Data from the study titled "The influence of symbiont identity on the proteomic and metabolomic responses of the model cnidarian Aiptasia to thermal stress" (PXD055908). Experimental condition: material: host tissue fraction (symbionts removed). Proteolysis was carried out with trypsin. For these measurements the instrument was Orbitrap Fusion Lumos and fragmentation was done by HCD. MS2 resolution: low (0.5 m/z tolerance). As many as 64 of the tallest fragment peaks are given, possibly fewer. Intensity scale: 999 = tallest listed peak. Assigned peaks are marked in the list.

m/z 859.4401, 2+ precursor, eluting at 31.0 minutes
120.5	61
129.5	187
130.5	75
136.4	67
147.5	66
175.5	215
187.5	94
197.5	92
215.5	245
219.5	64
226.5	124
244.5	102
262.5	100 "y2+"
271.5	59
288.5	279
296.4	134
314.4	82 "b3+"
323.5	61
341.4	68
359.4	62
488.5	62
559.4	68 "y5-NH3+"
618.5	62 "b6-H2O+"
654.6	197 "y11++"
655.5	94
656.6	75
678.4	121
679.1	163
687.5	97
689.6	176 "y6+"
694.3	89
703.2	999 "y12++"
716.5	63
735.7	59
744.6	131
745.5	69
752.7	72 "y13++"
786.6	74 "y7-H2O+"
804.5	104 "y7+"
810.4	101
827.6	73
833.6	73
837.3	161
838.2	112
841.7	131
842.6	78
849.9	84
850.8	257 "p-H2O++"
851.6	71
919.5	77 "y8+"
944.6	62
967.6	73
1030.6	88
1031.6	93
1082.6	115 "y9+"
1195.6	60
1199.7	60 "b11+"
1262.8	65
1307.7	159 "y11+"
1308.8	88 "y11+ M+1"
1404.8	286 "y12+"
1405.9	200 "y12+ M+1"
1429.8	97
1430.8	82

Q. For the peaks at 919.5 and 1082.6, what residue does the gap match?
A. The interval measures 163.1 and matches tyrosine (Y), residue mass 163.1.

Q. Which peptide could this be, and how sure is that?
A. (ac)-ATVPPKYDDLGKESR, very high